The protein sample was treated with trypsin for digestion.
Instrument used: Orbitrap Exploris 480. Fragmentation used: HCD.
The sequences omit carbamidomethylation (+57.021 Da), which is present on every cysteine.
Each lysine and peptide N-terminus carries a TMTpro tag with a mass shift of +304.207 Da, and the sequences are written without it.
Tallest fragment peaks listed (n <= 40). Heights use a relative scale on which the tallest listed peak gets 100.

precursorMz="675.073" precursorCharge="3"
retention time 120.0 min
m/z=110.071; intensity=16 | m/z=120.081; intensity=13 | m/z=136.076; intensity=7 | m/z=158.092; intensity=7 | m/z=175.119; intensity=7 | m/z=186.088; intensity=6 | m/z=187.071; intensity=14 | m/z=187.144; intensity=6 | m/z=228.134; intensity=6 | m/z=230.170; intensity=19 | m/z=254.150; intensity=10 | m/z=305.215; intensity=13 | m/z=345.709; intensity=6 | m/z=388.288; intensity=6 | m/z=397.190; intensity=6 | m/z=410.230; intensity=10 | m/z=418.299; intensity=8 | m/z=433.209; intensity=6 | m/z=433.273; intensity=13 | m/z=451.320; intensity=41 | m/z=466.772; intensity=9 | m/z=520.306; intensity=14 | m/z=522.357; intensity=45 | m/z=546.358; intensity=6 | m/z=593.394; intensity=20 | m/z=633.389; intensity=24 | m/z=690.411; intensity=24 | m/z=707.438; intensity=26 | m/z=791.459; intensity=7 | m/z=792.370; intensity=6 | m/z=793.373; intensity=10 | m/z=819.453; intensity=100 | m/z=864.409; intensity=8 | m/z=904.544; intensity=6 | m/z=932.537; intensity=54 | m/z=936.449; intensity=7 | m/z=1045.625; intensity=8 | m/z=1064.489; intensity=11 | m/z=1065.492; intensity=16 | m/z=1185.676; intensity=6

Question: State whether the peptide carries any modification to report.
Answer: None to report.

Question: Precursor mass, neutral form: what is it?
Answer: 2022.197 Da, calculated as (m/z − 1.00728) × 3.

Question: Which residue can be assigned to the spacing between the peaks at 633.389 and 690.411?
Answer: Gap 57.022: glycine (G), residue mass 57.021.

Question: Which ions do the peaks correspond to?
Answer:
* 451.320 = y1 +K
* 522.357 = y2 +A
* 593.394 = y3 +A
* 707.438 = y4 +N
* 433.273 = b1 +Q
* 520.306 = b2 +S
* 633.389 = b3 +L
* 690.411 = b4 +G
* 819.453 = b5 +E
* 932.537 = b6 +L
* 1045.625 = b7 +I
* 345.709 = y4-NH3(2+)
* 904.544 = y6-NH3
* 1185.676 = b9-H2O
* 791.459 = a5
* 158.092 = internal-NA-CO
* 186.088 = internal-NA
* 187.071 = internal-GE
* 228.134 = internal-LN
* 305.215 = cleaved tag

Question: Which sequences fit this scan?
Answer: QSLGELIGTLNAAK, very strong, 99%